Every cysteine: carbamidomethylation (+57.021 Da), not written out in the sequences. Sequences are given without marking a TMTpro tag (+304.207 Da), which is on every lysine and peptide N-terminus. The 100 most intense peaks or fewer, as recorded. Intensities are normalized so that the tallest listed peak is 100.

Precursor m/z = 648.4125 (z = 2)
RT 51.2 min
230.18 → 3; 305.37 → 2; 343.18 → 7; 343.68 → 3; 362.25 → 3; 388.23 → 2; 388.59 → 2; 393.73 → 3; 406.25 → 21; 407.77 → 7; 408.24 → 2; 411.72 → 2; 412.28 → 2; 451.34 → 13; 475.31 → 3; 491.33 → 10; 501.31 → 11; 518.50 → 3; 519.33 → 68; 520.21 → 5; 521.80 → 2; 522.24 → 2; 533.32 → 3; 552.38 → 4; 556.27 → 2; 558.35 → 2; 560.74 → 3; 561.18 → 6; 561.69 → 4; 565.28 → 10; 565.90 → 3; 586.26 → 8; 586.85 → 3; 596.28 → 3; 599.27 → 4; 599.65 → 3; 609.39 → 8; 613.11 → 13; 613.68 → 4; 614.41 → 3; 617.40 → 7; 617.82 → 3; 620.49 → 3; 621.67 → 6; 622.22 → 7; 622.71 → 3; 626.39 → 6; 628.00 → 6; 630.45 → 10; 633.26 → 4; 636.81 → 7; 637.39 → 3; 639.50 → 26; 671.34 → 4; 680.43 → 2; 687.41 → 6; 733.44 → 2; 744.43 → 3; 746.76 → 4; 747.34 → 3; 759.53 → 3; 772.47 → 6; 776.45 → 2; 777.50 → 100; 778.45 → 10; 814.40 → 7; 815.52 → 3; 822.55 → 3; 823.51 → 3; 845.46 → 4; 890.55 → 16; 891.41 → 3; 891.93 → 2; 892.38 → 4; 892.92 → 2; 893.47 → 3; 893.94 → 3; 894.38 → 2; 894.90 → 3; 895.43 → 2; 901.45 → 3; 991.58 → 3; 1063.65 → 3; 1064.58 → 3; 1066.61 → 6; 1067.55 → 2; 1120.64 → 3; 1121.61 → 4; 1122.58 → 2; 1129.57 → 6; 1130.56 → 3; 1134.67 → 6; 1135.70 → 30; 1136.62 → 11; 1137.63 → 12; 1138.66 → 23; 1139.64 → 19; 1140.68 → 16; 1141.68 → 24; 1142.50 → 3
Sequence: TIPAGTK (almost certain, 99%)
Modifications: only the fixed ones
Calculated monoisotopic mass: 1294.8106 Da
Cleavages seen: 6 of 6
From protein: Putative secreted protein (KY5_2989, A0A291Q938)
Residues: 167-173
Organism: Streptomyces formicae
Residues whose order the peaks leave open: none
Assignments: b1 = 406.25, y1 = 451.34, a2 = 491.33, b2-H2O = 501.31, b2 = 519.33, b2 iso1 = 520.21, y2 = 552.38, y3 = 609.39, p-H2O(2+) = 639.50, y4 = 680.43, b4 = 687.41, b5 = 744.43, y5-H2O = 759.53, y5 = 777.50, y5 iso1 = 778.45, b6 = 845.46, y6 = 890.55, y6 iso1 = 891.41

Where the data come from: The sample derives from Streptomyces formicae. Digest: trypsin. Instrument: Orbitrap Eclipse; fragmentation: CID. Low-resolution MS/MS; allow 0.5 m/z on fragment masses.